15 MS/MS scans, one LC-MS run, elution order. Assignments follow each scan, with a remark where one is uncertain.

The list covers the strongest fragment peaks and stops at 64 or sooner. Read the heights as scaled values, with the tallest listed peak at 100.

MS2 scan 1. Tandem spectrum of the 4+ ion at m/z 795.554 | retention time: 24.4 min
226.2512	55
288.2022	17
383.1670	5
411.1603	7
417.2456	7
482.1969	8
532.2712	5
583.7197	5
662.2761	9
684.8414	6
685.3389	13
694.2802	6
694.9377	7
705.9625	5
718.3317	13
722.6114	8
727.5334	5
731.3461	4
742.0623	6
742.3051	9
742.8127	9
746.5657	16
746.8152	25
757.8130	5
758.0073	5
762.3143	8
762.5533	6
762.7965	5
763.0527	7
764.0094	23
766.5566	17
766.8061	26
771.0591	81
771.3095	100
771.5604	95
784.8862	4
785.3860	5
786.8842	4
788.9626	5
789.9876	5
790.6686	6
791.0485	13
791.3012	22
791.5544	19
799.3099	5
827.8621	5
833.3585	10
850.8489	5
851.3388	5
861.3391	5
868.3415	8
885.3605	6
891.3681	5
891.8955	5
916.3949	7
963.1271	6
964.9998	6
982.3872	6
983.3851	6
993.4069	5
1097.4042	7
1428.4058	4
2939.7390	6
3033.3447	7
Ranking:
1) SGEHAEGEANDSQS(ph)GEKKEDT(ph)DGEDEIR | moderate
2) SGEHAEGEANDS(ph)QSGEKKEDT(ph)DGEDEIR | very weak
Localization is not certain.
Protein match: Probable disease resistance protein At5g45510 (At5g45510, Q8VZC7) | Position in protein: 273-300 | Taxon: Arabidopsis thaliana
Ions assigned, assuming the first: y2 at 288.2022, a4 at 383.1670, b4 at 411.1603, y3 at 417.2456, b5 at 482.1969, y4 at 532.2712, b12-18^2 at 583.7197, y17^3 at 694.9377, y6 at 718.3317, b20^3 at 722.6114, y12^2 at 757.8130, precursor-98^4 at 771.0591, precursor-98^4+i at 771.3095, precursor-98^4+2i at 771.5604, precursor-18^4 at 791.0485, precursor-17^4 at 791.3012, precursor-17^4+i at 791.5544, y7 at 833.3585, y14^2 at 850.8489, b9 at 868.3415, y15-98^2 at 885.3605, y8-98 at 916.3949, b10 at 982.3872, b10+i at 983.3851, b11 at 1097.4042

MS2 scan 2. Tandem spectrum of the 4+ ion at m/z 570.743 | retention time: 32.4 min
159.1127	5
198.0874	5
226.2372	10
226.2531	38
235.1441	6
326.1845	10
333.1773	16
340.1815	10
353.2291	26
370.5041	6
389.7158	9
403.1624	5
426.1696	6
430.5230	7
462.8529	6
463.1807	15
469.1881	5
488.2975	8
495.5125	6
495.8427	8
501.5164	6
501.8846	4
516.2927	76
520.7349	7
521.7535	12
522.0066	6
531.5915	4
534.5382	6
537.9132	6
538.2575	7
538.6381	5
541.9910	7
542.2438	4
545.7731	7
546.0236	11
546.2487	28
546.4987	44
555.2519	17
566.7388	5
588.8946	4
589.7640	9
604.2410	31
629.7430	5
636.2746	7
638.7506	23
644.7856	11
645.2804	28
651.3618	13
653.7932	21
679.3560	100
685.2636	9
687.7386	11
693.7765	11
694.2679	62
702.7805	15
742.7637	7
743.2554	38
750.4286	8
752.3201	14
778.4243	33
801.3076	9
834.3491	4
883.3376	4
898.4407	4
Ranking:
1) RPVYYVQS(ph)PSRDS(ph)HDGEK | weak
2) RPVYYVQS(ph)PS(ph)RDSHDGEK | very weak
Localization is not certain.
Ions assigned, assuming the first: y3 at 333.1773, b5^2 at 340.1815, b3 at 353.2291, b6^2 at 389.7158, y10^3 at 403.1624, a4 at 488.2975, y12^3 at 501.5164, b4 at 516.2927, y13^3 at 534.5382, precursor-98^4 at 546.2487, precursor-98^4+i at 546.4987, y10-98^2 at 555.2519, y14^3 at 588.8946, y10^2 at 604.2410, y11-98^2 at 638.7506, a5 at 651.3618, b5 at 679.3560, y11^2 at 687.7386, y12-98^2 at 702.7805, y12-18^2 at 742.7637, y12-17^2 at 743.2554, a6 at 750.4286, y13-98^2 at 752.3201, b6 at 778.4243, y13^2 at 801.3076

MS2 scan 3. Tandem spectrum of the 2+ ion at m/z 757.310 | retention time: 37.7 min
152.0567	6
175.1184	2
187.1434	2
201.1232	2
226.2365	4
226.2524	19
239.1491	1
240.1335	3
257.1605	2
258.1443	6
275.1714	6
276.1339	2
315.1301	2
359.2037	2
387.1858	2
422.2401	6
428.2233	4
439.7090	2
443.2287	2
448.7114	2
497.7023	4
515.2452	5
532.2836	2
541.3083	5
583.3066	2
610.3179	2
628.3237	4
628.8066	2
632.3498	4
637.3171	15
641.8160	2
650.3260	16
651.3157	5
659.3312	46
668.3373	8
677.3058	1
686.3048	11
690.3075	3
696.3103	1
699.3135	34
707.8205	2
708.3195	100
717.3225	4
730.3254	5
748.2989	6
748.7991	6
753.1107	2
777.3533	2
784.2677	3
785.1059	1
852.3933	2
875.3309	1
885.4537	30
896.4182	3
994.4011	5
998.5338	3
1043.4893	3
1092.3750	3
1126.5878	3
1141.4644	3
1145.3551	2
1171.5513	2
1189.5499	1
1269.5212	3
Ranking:
1) RTTS(ph)LGS(ph)NDFQK | strong
Elemental formula: C56H94N18O27P2
Ions assigned: y2-18 at 257.1605, y2-17 at 258.1443, y2 at 275.1714, b3 at 359.2037, y3 at 422.2401, b4-98 at 428.2233, b9-98^2 at 497.7023, b5-98 at 541.3083, y5 at 651.3157, b6 at 696.3103, precursor-98^2 at 708.3195, precursor-18^2 at 748.2989, precursor-17^2 at 748.7991, y7-98 at 777.3533, y7 at 875.3309, b9-98 at 994.4011, b9 at 1092.3750, b10-98 at 1141.4644, b11-98 at 1269.5212

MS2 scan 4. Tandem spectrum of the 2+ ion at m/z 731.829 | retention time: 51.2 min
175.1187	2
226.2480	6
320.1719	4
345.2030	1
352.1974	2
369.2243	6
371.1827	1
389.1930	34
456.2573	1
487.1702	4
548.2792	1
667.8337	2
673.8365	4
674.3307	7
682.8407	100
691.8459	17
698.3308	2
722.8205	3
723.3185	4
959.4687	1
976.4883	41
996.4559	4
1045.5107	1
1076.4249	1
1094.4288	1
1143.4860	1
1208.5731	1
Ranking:
1) RYS(ph)PPYYSPPR | very strong
Elemental formula: C65H92N17O20P
Ions assigned: y1 at 175.1187, b2 at 320.1719, y3-17 at 352.1974, y3 at 369.2243, b3-98 at 389.1930, y4 at 456.2573, b3 at 487.1702, precursor-98^2 at 682.8407, precursor-18^2 at 722.8205, precursor-17^2 at 723.3185, y8-17 at 959.4687, y8 at 976.4883, b8-98 at 996.4559, y9-98 at 1045.5107, b8-18 at 1076.4249, b8 at 1094.4288, y9 at 1143.4860, y10-98 at 1208.5731

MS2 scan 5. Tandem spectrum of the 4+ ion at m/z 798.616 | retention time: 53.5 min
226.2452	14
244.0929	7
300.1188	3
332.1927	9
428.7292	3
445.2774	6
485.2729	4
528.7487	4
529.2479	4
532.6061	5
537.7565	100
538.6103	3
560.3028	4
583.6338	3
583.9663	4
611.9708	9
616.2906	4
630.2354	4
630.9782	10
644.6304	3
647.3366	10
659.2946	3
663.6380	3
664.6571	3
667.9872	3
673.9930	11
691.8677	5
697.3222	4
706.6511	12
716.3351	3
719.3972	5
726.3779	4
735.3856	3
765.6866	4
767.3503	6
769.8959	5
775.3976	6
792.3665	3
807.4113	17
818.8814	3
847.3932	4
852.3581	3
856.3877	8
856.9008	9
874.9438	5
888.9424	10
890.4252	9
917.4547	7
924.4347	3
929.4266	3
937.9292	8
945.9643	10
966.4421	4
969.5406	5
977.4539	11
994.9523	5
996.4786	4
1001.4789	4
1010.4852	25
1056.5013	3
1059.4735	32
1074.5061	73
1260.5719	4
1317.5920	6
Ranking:
1) RLPSQHHLSGS(ph)LSSSGYGGEPSDQSDIGGAK | weak
2) RLPSQHHLS(ph)GSLSSSGYGGEPSDQSDIGGAK | very weak
3) RLPSQHHLSGSLS(ph)SSGYGGEPSDQSDIGGAK | very weak
Localization is not certain.
Ions assigned, assuming the first: internal DQ at 244.0929, internal PSD at 300.1188, y4 at 332.1927, b7^2 at 428.7292, y5 at 445.2774, b8^2 at 485.2729, y11-18^2 at 528.7487, y11-17^2 at 529.2479, y11^2 at 537.7565, y6 at 560.3028, internal PSDQSD at 630.2354, b18^3 at 644.6304, y7 at 647.3366, y14^2 at 659.2946, b19^3 at 663.6380, b13-98^2 at 691.8677, b20^3 at 706.6511, b6 at 719.3972, b14-98^2 at 735.3856, y8 at 775.3976, b16-98^2 at 807.4113, b15-18^2 at 818.8814, b16-18^2 at 847.3932, b17-98^2 at 888.9424, y9 at 890.4252, b18-98^2 at 917.4547, b17-17^2 at 929.4266, b17^2 at 937.9292, b19-98^2 at 945.9643, b18^2 at 966.4421, b8 at 969.5406, y10 at 977.4539, b19^2 at 994.9523, b20-98^2 at 1010.4852, y11-18 at 1056.5013, b20^2 at 1059.4735, y11 at 1074.5061, y13 at 1260.5719, y14 at 1317.5920

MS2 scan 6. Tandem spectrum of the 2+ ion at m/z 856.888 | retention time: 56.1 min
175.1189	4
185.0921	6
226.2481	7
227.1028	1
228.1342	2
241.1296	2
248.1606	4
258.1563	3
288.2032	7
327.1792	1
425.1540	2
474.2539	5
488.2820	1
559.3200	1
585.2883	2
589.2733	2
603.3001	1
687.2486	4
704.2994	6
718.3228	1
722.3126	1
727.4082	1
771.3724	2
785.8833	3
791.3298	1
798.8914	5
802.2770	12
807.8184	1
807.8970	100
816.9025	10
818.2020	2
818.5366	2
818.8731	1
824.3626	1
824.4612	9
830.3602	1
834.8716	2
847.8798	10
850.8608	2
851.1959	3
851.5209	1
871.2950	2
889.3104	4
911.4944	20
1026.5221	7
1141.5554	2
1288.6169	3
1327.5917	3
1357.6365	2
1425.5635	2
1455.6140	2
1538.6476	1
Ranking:
1) TRS(ph)FDDSPPAAAELR | very strong
Elemental formula: C69H110N21O28P
Ions assigned: y1 at 175.1189, internal SP at 185.0921, b2-17 at 241.1296, b2 at 258.1563, y2 at 288.2032, b3-98 at 327.1792, b3 at 425.1540, y4 at 488.2820, y5 at 559.3200, b5-98 at 589.2733, b5 at 687.2486, b6-98 at 704.2994, y7 at 727.4082, b7-98 at 791.3298, b6 at 802.2770, precursor-98^2 at 807.8970, y8 at 824.4612, precursor-18^2 at 847.8798, b7-18 at 871.2950, b7 at 889.3104, y9 at 911.4944, y10 at 1026.5221, y11 at 1141.5554, y12 at 1288.6169, b13-98 at 1327.5917, y13-98 at 1357.6365, b13 at 1425.5635, y13 at 1455.6140, b14 at 1538.6476

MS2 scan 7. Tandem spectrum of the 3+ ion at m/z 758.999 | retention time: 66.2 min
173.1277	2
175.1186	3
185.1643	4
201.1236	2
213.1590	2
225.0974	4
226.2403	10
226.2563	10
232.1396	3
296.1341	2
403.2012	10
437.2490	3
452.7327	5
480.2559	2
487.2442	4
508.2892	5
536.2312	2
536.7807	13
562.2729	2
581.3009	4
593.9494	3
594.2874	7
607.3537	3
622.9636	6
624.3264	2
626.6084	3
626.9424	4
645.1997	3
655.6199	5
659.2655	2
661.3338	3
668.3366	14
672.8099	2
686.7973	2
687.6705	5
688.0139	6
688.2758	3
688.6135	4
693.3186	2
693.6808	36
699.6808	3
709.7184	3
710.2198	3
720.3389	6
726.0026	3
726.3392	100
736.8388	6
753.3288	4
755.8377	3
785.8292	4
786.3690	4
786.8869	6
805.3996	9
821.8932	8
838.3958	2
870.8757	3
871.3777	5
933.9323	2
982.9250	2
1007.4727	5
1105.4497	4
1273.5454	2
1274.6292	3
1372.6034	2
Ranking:
1) VLSHAVS(ph)ESDVS(ph)VHSTFASR | strong
2) VLSHAVSES(ph)DVS(ph)VHSTFASR | very weak
Localization is not certain.
Elemental formula: C90H145N27O38P2
Ions assigned, assuming the first: internal LS-28 at 173.1277, y1 at 175.1186, a2 at 185.1643, internal LS at 201.1236, b2 at 213.1590, internal SH at 225.0974, internal SHA at 296.1341, y7^2 at 403.2012, b4 at 437.2490, y8^2 at 452.7327, y4 at 480.2559, y9-98^2 at 487.2442, b5 at 508.2892, y9^2 at 536.2312, y10-98^2 at 536.7807, y5 at 581.3009, y11-98^2 at 594.2874, b6 at 607.3537, y17^3 at 659.2655, y6 at 668.3366, y12^2 at 686.7973, y18^3 at 688.2758, y18^3+i at 688.6135, precursor-98^3 at 726.3392, precursor-17^3 at 753.3288, y14-98^2 at 785.8292, y7 at 805.3996, y16-98^2 at 870.8757, y16-98^2+i at 871.3777, y18-98^2 at 982.9250, b10-98 at 1007.4727, b10 at 1105.4497, b12-98 at 1273.5454, y12-98 at 1274.6292, y12 at 1372.6034

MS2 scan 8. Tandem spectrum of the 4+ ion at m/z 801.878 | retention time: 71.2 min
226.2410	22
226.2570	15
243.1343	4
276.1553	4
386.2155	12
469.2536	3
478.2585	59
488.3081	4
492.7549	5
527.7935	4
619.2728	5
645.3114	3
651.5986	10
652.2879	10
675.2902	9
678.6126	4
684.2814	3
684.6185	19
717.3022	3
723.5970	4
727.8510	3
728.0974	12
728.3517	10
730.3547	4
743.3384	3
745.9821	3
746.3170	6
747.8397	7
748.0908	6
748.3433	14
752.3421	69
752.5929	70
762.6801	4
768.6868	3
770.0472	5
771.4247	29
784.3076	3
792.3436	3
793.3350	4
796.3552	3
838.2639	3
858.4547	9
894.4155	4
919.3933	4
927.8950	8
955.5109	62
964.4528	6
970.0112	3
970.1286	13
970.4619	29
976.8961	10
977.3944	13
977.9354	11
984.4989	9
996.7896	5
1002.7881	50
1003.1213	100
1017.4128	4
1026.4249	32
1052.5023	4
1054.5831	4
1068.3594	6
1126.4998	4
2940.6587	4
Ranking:
1) VVPTNQDS(ph)DTEPKKETEGDVPSPADVIEK | weak
2) VVPT(ph)NQDSDTEPKKETEGDVPSPADVIEK | very weak
3) VVPTNQDSDT(ph)EPKKETEGDVPSPADVIEK | very weak
4) VVPTNQDSDTEPKKET(ph)EGDVPSPADVIEK | very weak
Localization is not certain.
Ions assigned, assuming the first: y2 at 276.1553, y7^2 at 386.2155, y9-18^2 at 469.2536, y9^2 at 478.2585, y4 at 488.3081, y10^2 at 527.7935, b13^2 at 746.3170, y27^4 at 752.3421, y27^4+i at 752.5929, y7 at 771.4247, y8 at 858.4547, y9 at 955.5109, y18^2 at 970.0112, y27^3 at 1002.7881, y27^3+i at 1003.1213, y10 at 1054.5831

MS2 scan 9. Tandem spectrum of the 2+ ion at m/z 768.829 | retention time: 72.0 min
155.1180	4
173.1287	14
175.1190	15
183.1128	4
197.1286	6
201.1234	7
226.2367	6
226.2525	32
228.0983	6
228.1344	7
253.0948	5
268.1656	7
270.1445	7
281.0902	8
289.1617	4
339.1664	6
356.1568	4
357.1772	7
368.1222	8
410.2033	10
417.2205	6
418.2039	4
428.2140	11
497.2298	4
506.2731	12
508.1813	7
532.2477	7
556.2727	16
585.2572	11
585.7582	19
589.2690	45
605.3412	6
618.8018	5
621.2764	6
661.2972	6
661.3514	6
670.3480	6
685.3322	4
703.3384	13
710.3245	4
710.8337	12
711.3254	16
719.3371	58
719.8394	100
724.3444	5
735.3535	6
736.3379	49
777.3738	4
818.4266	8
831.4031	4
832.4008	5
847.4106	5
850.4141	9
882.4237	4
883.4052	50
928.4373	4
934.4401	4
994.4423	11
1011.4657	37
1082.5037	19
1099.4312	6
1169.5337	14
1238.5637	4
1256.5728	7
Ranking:
1) S(ph)LSSASTILAPDS(ph)K | strong
Elemental formula: C58H103N15O29P2
Ions assigned: b2-98 at 183.1128, a2 at 253.0948, b3-98 at 270.1445, b2 at 281.0902, b4-98 at 357.1772, b3 at 368.1222, b5-98 at 428.2140, y9-18^2 at 497.2298, b5-18 at 508.1813, y13^2 at 685.3322, y6 at 710.3245, precursor-98^2 at 719.8394, y9-17 at 994.4423, b10 at 1011.4657, y10 at 1082.5037, y11 at 1169.5337, y12-18 at 1238.5637, y12 at 1256.5728

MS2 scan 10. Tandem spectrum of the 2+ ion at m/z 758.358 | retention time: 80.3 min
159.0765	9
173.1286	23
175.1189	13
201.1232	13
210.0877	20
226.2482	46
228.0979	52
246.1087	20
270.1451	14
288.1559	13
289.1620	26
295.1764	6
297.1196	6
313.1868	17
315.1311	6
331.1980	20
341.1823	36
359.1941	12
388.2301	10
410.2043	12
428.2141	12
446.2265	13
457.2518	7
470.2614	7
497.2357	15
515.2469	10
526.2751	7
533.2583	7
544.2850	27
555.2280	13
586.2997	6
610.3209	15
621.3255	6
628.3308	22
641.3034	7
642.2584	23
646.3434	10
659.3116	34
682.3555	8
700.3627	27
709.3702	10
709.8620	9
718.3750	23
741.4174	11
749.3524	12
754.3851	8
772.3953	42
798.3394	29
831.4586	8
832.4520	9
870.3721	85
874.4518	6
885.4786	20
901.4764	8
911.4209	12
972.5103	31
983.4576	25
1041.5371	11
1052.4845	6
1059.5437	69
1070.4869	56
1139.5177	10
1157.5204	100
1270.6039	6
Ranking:
1) ASSISSLLDSS(ph)VNR | strong
2) ASSISSLLDS(ph)SVNR | very weak
Localization is not certain.
Elemental formula: C58H103N18O27P
Ions assigned, assuming the first: b2 at 159.0765, internal SI-28 at 173.1286, y1 at 175.1189, internal SI at 201.1232, b3-18 at 228.0979, b3 at 246.1087, internal SSI-18 at 270.1451, internal SSI at 288.1559, y2 at 289.1620, a4 at 331.1980, b4-18 at 341.1823, b4 at 359.1941, y3 at 388.2301, b5-18 at 428.2141, b5 at 446.2265, y4-98 at 457.2518, b6-18 at 515.2469, b6 at 533.2583, y5-98 at 544.2850, y4 at 555.2280, b7-18 at 628.3308, y5 at 642.2584, b7 at 646.3434, y6-98 at 659.3116, precursor-98^2 at 709.3702, b8-18 at 741.4174, precursor-18^2 at 749.3524, y7-98 at 772.3953, y7 at 870.3721, b9 at 874.4518, y8-98 at 885.4786, y9-98 at 972.5103, y8 at 983.4576, y9-18 at 1052.4845, y10-98 at 1059.5437, y9 at 1070.4869, y10-18 at 1139.5177, y10 at 1157.5204, y11 at 1270.6039

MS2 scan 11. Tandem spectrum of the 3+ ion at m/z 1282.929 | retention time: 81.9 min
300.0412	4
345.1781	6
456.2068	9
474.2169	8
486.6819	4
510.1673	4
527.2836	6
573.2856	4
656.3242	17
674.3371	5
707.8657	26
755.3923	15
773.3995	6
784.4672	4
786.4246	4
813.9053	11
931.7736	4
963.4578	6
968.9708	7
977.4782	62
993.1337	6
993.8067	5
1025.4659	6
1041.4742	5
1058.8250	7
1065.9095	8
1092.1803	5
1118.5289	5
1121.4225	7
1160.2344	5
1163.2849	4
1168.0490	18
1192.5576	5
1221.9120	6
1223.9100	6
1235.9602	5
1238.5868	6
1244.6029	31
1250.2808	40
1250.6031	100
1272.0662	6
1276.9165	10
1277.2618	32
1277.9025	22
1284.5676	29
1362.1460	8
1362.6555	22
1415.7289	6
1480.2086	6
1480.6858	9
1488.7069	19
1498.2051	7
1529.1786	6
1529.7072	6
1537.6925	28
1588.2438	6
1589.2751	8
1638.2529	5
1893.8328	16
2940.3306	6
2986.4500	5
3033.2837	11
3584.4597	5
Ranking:
1) SSVAEVTVPSS(ph)PYKHEDPTEPDSREEESPALGAIR | moderate
2) SSVAEVTVPS(ph)SPYKHEDPTEPDSREEESPALGAIR | very weak
Localization is not certain.
Ions assigned, assuming the first: b4 at 345.1781, b5-18 at 456.2068, b5 at 474.2169, b6 at 573.2856, b7-18 at 656.3242, b7 at 674.3371, y13^2 at 707.8657, b8-18 at 755.3923, b8 at 773.3995, y8 at 784.4672, y15^2 at 813.9053, y18-17^2 at 968.9708, y18^2 at 977.4782, y21^2 at 1168.0490, precursor-98^3 at 1250.2808, precursor-18^3 at 1276.9165, precursor-17^3 at 1277.2618, y24^2 at 1362.1460, y24^2+i at 1362.6555, y27-98^2 at 1488.7069, y27-17^2 at 1529.1786, y27^2 at 1537.6925, b17 at 1893.8328

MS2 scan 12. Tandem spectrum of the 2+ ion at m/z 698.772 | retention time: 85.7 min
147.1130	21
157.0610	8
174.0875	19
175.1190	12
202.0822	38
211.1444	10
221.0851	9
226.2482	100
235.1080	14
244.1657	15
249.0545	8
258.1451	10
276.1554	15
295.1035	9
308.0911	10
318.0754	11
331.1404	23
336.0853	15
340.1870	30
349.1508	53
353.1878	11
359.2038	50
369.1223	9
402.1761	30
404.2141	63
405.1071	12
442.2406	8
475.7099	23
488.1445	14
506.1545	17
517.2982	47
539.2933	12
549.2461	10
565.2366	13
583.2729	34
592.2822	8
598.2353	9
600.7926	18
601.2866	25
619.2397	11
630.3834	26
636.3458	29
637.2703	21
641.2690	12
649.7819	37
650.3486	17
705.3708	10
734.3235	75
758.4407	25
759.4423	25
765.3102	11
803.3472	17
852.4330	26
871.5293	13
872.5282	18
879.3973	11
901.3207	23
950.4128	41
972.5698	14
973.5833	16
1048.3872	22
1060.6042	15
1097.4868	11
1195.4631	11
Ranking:
1) NSFFS(ph)PPT(ph)PSR | very strong
Elemental formula: C56H83N15O23P2
Ions assigned: a2 at 174.0875, y1 at 175.1190, b2 at 202.0822, internal SF at 235.1080, b3-18 at 331.1404, b3 at 349.1508, y3 at 359.2038, y7-98^2 at 402.1761, y4-98 at 442.2406, y8-98^2 at 475.7099, y5-98 at 539.2933, y9-98^2 at 549.2461, b5-98 at 565.2366, y9^2 at 598.2353, y6-98 at 636.3458, y5 at 637.2703, precursor-98^2 at 649.7819, y6 at 734.3235, y7-98 at 803.3472, y7 at 901.3207, y8-98 at 950.4128, y8 at 1048.3872, y9-98 at 1097.4868, y9 at 1195.4631

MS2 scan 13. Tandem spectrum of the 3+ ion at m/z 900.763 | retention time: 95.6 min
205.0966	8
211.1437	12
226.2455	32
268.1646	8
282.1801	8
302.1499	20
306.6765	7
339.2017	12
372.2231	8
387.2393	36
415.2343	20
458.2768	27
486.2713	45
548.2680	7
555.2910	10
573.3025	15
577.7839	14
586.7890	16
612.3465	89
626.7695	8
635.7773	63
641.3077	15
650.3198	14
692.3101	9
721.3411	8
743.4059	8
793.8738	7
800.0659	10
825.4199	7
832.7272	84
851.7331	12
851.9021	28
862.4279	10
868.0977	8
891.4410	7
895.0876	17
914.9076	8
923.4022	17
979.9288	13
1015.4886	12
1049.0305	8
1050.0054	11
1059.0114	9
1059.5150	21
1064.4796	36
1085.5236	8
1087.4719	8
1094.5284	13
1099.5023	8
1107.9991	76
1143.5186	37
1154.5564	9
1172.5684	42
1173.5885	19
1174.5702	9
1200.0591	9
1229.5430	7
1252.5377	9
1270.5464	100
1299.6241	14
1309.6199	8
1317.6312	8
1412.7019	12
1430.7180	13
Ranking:
1) FGPLASGLENETTLPSYGSS(ph)PPRDK | moderate
2) FGPLASGLENETTLPSYGS(ph)SPPRDK | very weak
Localization is not certain.
Ions assigned, assuming the first: b2 at 205.0966, internal PL at 211.1437, internal GPL at 268.1646, internal PLA at 282.1801, b3 at 302.1499, y5^2 at 306.6765, internal GPLA at 339.2017, a4 at 387.2393, b4 at 415.2343, a5 at 458.2768, b5 at 486.2713, b6-18 at 555.2910, b6 at 573.3025, y11-98^2 at 586.7890, y5 at 612.3465, y11-18^2 at 626.7695, y11^2 at 635.7773, b8 at 743.4059, y8-98 at 825.4199, y23^3 at 832.7272, y24^3 at 851.7331, precursor-98^3 at 868.0977, precursor-17^3 at 895.0876, y16^2 at 914.9076, y8 at 923.4022, y19-98^2 at 1015.4886, y20-98^2 at 1059.0114, y20-98^2+i at 1059.5150, y19^2 at 1064.4796, y21-98^2 at 1094.5284, y20^2 at 1107.9991, y21^2 at 1143.5186, y11-98 at 1172.5684, y22^2 at 1200.0591, y11-18 at 1252.5377, y11 at 1270.5464, b13-18 at 1299.6241, b13 at 1317.6312, b14-18 at 1412.7019, b14 at 1430.7180

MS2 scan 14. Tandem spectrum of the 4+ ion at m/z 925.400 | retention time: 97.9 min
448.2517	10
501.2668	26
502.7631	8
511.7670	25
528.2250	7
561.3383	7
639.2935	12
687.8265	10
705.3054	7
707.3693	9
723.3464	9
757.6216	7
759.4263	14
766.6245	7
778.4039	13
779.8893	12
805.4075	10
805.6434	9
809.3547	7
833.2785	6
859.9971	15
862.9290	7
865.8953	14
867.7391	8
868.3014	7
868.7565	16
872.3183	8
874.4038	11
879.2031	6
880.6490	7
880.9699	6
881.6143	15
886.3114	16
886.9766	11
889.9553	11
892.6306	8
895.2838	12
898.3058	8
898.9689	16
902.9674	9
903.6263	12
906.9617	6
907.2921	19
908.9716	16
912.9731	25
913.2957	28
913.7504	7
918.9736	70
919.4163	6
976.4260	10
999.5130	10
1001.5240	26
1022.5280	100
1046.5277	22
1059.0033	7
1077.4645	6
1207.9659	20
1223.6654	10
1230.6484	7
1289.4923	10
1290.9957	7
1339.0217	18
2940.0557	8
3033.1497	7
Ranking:
1) (ac)-AYHPAY(ph)TETMSMGGGSSHGGGQQYVPFATSSGSLR | weak
2) (ac)-AY(ph)HPAYTETMSMGGGSSHGGGQQYVPFATSSGSLR | very weak
Localization is not certain.
Ions assigned, assuming the first: y10-18^2 at 502.7631, y10^2 at 511.7670, y7 at 707.3693, y8 at 778.4039, b23^3 at 805.6434, b24^3 at 859.9971, y10 at 1022.5280, b23^2 at 1207.9659, b24^2 at 1289.4923, b25^2 at 1339.0217

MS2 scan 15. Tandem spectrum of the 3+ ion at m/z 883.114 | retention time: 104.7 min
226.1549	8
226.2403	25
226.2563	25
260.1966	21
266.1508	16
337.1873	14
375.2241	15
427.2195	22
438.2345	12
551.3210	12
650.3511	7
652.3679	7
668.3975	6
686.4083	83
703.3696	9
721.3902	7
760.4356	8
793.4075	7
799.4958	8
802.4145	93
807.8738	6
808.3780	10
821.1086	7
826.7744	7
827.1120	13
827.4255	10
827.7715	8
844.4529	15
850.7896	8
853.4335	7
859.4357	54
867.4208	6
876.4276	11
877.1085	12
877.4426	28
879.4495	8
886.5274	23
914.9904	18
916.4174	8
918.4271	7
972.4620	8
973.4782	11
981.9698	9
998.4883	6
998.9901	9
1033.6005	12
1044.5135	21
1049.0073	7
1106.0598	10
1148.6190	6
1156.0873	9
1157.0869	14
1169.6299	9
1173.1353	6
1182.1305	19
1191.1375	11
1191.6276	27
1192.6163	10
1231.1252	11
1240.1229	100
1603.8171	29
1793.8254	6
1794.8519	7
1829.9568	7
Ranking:
1) APPATLTS(ph)PKPPSSSDFSIPTIDLK | very strong
Elemental formula: C116H188N27O41P
Ions assigned: internal PK at 226.1549, y2 at 260.1966, b3 at 266.1508, b4 at 337.1873, y3 at 375.2241, internal PTID at 427.2195, b5 at 438.2345, b6 at 551.3210, b7 at 652.3679, y6-18 at 668.3975, y6 at 686.4083, b8-98 at 721.3902, y15-18^2 at 793.4075, y7 at 799.4958, y15^2 at 802.4145, b16^2 at 807.8738, b16^2+i at 808.3780, y24^3 at 859.4357, precursor-18^3 at 877.1085, precursor-17^3 at 877.4426, y8 at 886.5274, y17^2 at 914.9904, b9 at 916.4174, b19-18^2 at 972.4620, y18^2 at 998.4883, y18^2+i at 998.9901, y9 at 1033.6005, b10 at 1044.5135, y19^2 at 1049.0073, y10 at 1148.6190, y21^2 at 1156.0873, y23-98^2 at 1191.1375, y23-18^2 at 1231.1252, y23^2 at 1240.1229, y15 at 1603.8171

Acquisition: The origin of the sample is Arabidopsis thaliana. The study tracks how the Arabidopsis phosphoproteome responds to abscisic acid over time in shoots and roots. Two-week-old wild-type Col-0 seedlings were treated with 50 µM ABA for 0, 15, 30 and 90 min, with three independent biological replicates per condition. The sample: strain: Col-0; genotype: wild type; material: root; treatment: abscisic acid (ABA); dose: 50 µM; time: 0 min; extract: phosphopeptide enrichment (HAMMOC). Proteolysis: trypsin. Instrument: Q Exactive (fragmentation by HCD).